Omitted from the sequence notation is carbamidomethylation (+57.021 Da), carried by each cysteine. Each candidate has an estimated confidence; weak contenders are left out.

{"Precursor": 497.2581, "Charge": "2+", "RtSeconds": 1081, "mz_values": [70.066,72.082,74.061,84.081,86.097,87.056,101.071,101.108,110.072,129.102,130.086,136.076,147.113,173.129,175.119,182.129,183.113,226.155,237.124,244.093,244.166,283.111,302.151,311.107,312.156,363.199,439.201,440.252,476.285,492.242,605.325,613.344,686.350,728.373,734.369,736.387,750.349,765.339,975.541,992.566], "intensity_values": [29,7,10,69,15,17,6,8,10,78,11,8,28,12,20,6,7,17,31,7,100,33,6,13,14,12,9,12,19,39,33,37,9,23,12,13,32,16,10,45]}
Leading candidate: M[+15.9949]YKPVDPK
P(correct): 98%
Runners-up: none found
PTMs: oxidation on M1
Theoretical neutral mass: 992.5001 Da
Mass error: +1.6 ppm
Share of listed intensity explained: 54%
Precursor neutral mass: 992.502 Da
Stretches of unproven order: M1-Y2, P4-D6
Peak identities:
  147.113 y1
  244.166 y2
  311.107 b2
  439.201 b3
  750.349 b6
  129.102 y1-H2O
  130.086 y1-NH3
  226.155 y2-H2O
  440.252 y4-H2O
  686.350 b6-CH4SO
  283.111 a2
  312.156 int(PVD)
  70.066 imm. P
  72.082 imm. V
  84.081 imm. K-NH3
  101.108 imm. K
  136.076 imm. Y

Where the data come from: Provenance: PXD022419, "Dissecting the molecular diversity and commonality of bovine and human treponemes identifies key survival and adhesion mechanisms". Sample conditions: organism: Treponema phagedenis; material: cell pellet. The protease here was trypsin. Data were collected on Q Exactive.